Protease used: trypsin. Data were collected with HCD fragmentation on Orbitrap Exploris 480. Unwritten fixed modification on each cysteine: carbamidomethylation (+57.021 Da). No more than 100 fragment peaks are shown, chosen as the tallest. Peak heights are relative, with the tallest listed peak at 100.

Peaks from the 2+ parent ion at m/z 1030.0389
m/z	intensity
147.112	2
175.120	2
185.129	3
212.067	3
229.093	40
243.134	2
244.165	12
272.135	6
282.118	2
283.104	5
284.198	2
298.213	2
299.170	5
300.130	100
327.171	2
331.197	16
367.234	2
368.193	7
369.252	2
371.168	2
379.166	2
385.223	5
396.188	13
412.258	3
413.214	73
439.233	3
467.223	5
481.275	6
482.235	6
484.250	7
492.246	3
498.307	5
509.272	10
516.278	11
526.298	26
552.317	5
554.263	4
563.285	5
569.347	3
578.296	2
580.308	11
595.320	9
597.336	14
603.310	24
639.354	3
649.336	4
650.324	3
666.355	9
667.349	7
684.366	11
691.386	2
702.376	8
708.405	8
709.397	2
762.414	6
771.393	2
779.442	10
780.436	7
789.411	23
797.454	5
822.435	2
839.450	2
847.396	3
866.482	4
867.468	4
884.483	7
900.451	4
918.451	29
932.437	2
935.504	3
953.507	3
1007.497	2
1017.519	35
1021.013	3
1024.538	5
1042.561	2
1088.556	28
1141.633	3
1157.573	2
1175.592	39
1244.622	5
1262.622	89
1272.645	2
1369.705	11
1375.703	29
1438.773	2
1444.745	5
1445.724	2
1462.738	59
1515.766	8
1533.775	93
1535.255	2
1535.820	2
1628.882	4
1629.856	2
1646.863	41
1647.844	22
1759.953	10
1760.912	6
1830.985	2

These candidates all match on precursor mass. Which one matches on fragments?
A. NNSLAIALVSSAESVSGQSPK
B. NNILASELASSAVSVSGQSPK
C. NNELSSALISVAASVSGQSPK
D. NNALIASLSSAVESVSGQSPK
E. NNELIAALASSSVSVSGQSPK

It is D, NNALIASLSSAVESVSGQSPK. b and y ions matched: 15 for A, 11 for B, 9 for C, 28 for D and 11 for E.

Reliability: confident, 99%
Peak identities:
b3: 300.130
y16: 1533.775
y13: 1262.622
b4: 413.214
y15: 1462.738
y17: 1646.863
b2: 229.093
y12: 1175.592
y10: 1017.519
y14: 1375.703
y9: 918.451
y11: 1088.556
b5: 526.298
y6: 603.310
y8: 789.411
y3: 331.197
b6: 597.336
b4-17: 396.188
y2: 244.165
b6-17: 580.308
b7: 684.366
y5: 516.278
b8-18: 779.442
y18: 1759.953
b7-18: 666.355
y7: 702.376
y16-18: 1515.766
b7-17: 667.349
b9: 884.483
a3: 272.135
int. NAL: 299.170
b11-18: 1024.538
b8: 797.454
a5: 498.307
b3-17: 283.104
y13-18: 1244.622
b9-18: 866.482
y9-18: 900.451
int. NALI: 412.258
b12: 1141.633
int. AL: 185.129
b2-17: 212.067
b10-18: 953.507
int. ALI: 298.213
y8-18: 771.393
b11: 1042.561
y1: 147.112
y19: 1830.985
b3-18: 282.118
y15-17: 1445.724
y12-18: 1157.573
int. ALIA: 369.252